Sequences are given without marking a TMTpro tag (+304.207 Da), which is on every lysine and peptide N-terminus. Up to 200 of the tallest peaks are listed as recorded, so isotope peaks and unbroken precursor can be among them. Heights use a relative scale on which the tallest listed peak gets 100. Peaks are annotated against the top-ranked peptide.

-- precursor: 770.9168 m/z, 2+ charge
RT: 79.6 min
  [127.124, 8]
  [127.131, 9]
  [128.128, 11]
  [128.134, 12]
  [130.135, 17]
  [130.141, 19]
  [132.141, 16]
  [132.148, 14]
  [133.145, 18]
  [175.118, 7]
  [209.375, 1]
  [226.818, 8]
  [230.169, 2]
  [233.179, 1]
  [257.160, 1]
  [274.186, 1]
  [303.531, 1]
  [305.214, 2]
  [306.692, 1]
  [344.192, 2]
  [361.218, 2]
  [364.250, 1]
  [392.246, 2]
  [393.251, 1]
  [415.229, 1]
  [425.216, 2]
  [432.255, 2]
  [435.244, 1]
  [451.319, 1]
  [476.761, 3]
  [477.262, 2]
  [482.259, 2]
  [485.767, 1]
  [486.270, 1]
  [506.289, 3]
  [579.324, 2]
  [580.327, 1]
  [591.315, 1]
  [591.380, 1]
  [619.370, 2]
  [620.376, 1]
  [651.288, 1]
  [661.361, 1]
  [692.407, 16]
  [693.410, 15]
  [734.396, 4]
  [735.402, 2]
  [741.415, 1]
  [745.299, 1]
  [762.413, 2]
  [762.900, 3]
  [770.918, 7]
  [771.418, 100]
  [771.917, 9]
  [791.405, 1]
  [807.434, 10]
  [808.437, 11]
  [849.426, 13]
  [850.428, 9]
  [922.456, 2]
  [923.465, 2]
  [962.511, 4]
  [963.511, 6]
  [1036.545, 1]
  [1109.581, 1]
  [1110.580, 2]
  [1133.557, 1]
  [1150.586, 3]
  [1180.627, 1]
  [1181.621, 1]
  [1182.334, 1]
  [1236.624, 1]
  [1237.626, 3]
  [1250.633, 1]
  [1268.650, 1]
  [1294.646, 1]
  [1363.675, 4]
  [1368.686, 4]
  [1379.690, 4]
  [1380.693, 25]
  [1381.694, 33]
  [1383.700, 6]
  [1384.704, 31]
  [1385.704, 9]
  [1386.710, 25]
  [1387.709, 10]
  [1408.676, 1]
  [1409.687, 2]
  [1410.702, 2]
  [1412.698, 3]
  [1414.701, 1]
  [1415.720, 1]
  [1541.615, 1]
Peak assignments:
- 130.141: reporter
- 133.145: reporter
- 130.135: reporter
- 132.141: reporter
- 692.407: y6
- 132.148: reporter
- 849.426: b5
- 128.134: reporter
- 128.128: reporter
- 807.434: y7
- 850.428: b5 isotope
- 127.131: reporter
- 127.124: reporter
- 175.118: y1
- 770.918: precursor++
- 734.396: b4
- 962.511: b6
- 506.289: b2
- 392.246: b1
- 735.402: b4 isotope
- 361.218: y3
- 432.255: y4
- 619.370: b3
- 344.192: y3-NH3
- 579.324: y5
- 305.214: whole tag
- 922.456: y8
- 1109.581: b7
- 274.186: y2
- 580.327: y5 isotope
- 415.229: y4-NH3
- 257.160: y2-NH3
- 591.380: a3
- 1181.621: b8 isotope
- 1250.633: b9-NH3
- 364.250: a1
- 1180.627: b8
- 620.376: b3 isotope
- 393.251: b1 isotope
Top candidate: SNLDDIFASVR
Confidence in the match: 99%
PTMs: only the fixed ones | Precursor mass error: -1.8 ppm | Explained intensity: 39% | Cleavages seen: 10 of 10 | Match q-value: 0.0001 | Protein: Cysteine desulfurase (csdB, Q6MRA3) | Location: 2-12 | Neutral mass: 1539.819 Da

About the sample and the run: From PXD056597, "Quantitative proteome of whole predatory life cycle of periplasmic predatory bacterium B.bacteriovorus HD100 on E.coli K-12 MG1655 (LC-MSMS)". Sample species: Bdellovibrio bacteriovorus HD100. Sample conditions: strain: HD100 and K-12 MG1655; material: cell pellet; genotype: wild type; medium: Ca/HEPES buffer. Proteolysis was carried out with trypsin. Measurements were performed with Orbitrap Fusion Lumos as the instrument.